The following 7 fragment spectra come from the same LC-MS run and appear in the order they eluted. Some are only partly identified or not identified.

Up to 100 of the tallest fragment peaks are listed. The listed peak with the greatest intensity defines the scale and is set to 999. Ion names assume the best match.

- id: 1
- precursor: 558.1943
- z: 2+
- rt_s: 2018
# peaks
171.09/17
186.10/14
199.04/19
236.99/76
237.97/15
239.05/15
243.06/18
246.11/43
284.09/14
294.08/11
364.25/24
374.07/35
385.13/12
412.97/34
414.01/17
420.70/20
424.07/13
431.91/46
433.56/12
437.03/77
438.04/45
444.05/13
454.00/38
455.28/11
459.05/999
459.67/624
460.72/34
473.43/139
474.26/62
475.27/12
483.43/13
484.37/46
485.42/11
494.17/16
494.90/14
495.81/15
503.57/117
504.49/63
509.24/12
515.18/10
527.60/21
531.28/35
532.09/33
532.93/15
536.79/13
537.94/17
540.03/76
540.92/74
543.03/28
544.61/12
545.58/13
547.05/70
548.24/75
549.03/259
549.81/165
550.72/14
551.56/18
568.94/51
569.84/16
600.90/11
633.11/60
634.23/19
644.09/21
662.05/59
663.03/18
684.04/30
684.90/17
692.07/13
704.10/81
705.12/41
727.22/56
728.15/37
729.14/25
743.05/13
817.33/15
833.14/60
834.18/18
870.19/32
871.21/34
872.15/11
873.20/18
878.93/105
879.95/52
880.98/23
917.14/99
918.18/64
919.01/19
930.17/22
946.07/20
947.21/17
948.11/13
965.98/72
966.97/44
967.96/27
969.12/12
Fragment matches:
236.99 y2 +SM
454.00 y4 +GC[Carbamidomethyl]
568.94 y5 +D
684.04 y6 +D
431.91 b4
547.05 b5 +D
662.05 b6 +D
878.93 b8 +GC[Carbamidomethyl]
644.09 b6-H2O
549.03 precursor-H2O++
569.84 y5 13C
663.03 b6 13C
684.90 y6 13C
879.95 b8 13C
Ranking:
#1 C[Carbamidomethyl]GTLDDGC[Carbamidomethyl]SM: 0.95
Modified residues: carbamidomethylation on C1 and carbamidomethylation on C8
Share of listed intensity explained: 17%
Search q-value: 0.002
Measured neutral mass: 1114.374 Da

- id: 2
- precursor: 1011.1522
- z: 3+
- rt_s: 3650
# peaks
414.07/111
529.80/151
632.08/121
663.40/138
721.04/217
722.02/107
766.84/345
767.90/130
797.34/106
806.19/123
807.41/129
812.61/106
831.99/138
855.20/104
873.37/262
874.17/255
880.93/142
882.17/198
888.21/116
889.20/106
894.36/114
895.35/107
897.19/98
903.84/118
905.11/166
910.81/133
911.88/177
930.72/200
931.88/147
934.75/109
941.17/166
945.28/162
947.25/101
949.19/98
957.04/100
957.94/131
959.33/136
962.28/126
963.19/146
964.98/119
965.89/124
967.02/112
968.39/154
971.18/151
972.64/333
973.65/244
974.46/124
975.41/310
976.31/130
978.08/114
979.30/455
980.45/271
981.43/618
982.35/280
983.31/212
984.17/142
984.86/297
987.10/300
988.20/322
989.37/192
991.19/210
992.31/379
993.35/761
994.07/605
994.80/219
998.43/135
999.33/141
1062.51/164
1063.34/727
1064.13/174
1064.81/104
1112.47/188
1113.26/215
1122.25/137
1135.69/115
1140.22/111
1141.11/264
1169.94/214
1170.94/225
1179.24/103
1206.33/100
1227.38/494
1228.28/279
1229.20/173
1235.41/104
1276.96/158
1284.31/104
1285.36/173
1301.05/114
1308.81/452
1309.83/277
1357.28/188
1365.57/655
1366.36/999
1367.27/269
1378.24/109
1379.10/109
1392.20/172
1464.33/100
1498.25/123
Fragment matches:
766.84 y15++
981.43 y19++
1063.34 y20++ +Y
1112.47 y21++ +V
1227.38 y23++ +ND
1308.81 y24++ +Y
1365.57 y25++ +N
414.07 b3 +IWN
941.17 b16++
1122.25 b20++
1179.24 b21++ +N
1285.36 b23++ +VI
1378.24 b25++ +AD
Ranking:
#1 IWNYNDVYTDGRPTQGGFASNVIADQK selected as M+2: 0.95
Modified residues: none
Share of listed intensity explained: 20%
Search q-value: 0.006
Measured neutral mass: 3030.435 Da (M+2 peak)

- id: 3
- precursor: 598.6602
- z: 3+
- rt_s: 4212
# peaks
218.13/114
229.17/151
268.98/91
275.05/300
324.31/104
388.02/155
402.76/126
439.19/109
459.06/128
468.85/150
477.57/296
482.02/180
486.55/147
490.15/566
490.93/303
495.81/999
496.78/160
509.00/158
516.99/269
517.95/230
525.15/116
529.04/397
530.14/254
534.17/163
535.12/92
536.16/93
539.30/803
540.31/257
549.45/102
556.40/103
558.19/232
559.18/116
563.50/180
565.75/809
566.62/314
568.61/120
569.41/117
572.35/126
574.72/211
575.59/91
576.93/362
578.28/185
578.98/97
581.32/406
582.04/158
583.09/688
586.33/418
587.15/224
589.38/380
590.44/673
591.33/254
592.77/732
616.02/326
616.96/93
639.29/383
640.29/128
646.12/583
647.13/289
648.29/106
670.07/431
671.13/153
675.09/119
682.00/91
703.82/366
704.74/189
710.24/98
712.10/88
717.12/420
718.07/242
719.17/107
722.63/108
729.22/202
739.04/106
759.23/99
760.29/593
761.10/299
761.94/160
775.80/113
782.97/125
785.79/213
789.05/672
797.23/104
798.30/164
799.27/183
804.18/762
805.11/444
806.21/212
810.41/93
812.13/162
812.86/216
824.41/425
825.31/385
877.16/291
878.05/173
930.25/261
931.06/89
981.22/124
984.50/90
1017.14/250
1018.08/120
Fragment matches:
275.05 y3 +GAK
388.02 y4 +L
646.12 y6 +EQ[Deamidated]
717.12 y7 +A
804.18 y8 +S
402.76 y8++
459.06 y9++ +L
534.17 b5
877.16 b8 +LDD
439.19 b8++
495.81 b9++ +L
539.30 b10++ +S
639.29 b12++ +AE
703.82 b13++ +Q[Deamidated]
760.29 b14++ +L
789.05 b15++ +G
824.41 b16++ +A
218.13 y2 or b4++
516.99 y5 or y10++
574.72 b11++ or y11++
592.77 precursor-H2O+++
718.07 y7 13C
805.11 y8 13C
878.05 b8 13C
Ranking:
#1 HILAVLDDLSAEQ[Deamidated]LGAK: 0.99
Modified residues: deamidation on Q13
Share of listed intensity explained: 37%
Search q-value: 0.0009
Measured neutral mass: 1792.959 Da

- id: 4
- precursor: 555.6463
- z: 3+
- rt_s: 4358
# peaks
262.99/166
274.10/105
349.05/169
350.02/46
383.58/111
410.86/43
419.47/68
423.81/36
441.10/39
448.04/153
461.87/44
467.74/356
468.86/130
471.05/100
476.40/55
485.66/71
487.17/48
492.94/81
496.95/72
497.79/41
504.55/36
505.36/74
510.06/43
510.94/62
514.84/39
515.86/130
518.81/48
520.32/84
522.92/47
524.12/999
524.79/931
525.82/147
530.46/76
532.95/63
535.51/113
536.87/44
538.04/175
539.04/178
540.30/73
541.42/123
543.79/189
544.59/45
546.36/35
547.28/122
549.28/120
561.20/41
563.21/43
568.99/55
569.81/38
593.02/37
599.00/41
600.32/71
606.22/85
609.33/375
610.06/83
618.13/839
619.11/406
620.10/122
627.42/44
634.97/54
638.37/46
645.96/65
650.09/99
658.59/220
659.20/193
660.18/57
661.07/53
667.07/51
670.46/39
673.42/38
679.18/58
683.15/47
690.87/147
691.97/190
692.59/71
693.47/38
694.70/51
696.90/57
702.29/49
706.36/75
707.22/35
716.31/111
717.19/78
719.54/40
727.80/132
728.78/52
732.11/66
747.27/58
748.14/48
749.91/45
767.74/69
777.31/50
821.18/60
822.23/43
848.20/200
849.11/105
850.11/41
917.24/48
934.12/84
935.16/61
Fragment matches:
349.05 y3 +DSK
448.04 y4 +V
561.20 y5 +I
618.13 y6 +G
821.18 b7
467.74 b8++ +L
524.12 b9++ +L
609.33 b11++ +GI
658.59 b12++ +V
716.31 b13++ +D
543.79 b10-H2O++
350.02 y3 13C
619.11 y6 13C
Ranking:
#1 NHVELVELLGIVDSK: 0.99
Modified residues: none
Share of listed intensity explained: 35%
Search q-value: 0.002
Measured neutral mass: 1663.917 Da

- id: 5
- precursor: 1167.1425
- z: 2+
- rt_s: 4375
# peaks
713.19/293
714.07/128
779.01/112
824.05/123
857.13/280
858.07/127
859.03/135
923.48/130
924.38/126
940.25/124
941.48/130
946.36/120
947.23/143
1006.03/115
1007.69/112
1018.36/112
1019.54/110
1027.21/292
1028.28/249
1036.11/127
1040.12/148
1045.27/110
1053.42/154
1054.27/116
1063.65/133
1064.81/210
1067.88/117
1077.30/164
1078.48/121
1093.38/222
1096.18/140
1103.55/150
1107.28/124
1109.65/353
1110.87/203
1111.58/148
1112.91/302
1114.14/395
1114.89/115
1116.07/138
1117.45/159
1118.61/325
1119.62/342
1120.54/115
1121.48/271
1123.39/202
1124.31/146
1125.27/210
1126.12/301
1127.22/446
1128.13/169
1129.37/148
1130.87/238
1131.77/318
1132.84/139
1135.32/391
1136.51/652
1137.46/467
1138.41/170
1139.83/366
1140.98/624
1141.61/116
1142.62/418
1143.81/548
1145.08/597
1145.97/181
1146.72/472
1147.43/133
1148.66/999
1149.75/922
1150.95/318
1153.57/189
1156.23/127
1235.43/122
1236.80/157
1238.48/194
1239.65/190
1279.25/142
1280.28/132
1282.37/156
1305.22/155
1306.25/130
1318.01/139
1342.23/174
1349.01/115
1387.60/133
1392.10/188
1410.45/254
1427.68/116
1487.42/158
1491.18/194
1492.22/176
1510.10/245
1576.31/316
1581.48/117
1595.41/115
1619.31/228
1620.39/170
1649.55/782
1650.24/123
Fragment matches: none
Ranking:
#1 TLTAVHEGILEDLVQPAEIVGK selected as M+1: 0.30
Measured neutral mass: 2332.270 Da (M+1 peak)

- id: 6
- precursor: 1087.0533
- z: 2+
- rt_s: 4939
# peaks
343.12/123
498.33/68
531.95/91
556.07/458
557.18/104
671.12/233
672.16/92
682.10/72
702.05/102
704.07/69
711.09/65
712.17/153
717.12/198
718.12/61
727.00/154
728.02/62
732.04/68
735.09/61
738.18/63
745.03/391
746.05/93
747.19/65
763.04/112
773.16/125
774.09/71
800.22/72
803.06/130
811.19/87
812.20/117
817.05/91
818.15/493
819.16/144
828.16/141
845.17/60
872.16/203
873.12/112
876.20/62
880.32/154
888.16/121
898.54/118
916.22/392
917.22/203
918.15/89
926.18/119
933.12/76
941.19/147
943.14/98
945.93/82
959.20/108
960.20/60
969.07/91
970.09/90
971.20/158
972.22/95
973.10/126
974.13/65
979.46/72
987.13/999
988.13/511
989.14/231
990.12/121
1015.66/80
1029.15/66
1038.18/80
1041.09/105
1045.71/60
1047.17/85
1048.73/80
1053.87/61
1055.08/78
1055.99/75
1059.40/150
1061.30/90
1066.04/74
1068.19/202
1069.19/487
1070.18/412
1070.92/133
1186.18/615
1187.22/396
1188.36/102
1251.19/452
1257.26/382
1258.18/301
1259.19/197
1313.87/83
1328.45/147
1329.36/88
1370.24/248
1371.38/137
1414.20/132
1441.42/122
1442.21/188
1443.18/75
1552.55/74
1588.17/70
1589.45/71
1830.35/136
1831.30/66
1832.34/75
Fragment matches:
343.12 y3 +PVK
556.07 y6 +GGV
671.12 y7 +N[Deamidated]
818.15 y8 +F
933.12 y9 +D
1186.18 y12 +VPG
1257.26 y13 +A
1370.24 y14 +I
1441.42 y15 +A
732.04 b6
803.06 b7 +A
916.22 b8 +I
987.13 b9 +A
800.22 y8-H2O
973.10 y10-NH3
969.07 b9-H2O
1068.19 b10-H2O
704.07 a6
888.16 a8
959.20 a9
1589.45 a15
557.18 y6 13C
672.16 y7 13C
819.16 y8 13C
917.22 b8 13C
974.13 y10-NH3 13C
988.13 b9 13C
1187.22 y12 13C
1258.18 y13 13C
1371.38 y14 13C
Ranking:
#1 VDC[Carbamidomethyl]PLFAIAVPGDFN[Deamidated]GGVPVK: 0.95
Modified residues: carbamidomethylation on C3 and deamidation on N15
Share of listed intensity explained: 46%
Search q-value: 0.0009
Measured neutral mass: 2172.092 Da

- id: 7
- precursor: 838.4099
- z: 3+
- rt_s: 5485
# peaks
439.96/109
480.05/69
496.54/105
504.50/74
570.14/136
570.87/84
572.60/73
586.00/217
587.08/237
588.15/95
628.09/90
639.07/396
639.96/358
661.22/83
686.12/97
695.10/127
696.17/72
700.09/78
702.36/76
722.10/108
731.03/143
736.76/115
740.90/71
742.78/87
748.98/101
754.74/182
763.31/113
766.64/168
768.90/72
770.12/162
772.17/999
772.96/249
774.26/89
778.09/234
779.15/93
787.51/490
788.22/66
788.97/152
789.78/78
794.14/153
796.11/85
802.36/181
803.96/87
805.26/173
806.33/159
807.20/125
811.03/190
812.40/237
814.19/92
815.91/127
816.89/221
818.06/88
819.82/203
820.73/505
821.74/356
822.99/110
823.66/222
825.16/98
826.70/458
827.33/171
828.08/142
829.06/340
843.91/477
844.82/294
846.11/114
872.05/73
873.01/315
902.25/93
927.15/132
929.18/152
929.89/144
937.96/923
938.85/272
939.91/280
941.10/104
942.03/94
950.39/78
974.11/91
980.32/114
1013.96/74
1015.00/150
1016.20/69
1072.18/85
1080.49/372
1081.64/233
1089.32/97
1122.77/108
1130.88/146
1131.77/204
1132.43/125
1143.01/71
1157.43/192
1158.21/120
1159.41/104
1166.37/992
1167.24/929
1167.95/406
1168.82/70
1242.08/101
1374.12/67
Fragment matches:
639.07 y6
827.33 y8 +GM
702.36 b12++
731.03 b13++ +G
787.51 b14++ +I
843.91 b15++ +L
937.96 b17++ +GM
1015.00 b19++ +PG
1080.49 b20++ +M
1166.37 b22++ +TA
Ranking:
#1 IEHTDVPLSFYTGILGMPGMTAY: 0.99
Modified residues: none
Share of listed intensity explained: 22%
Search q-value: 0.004
Measured neutral mass: 2512.208 Da

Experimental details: The peptides come from proteins digested with trypsin. Precursors were fragmented using CID. Low-resolution MS/MS; allow 0.5 m/z on fragment masses.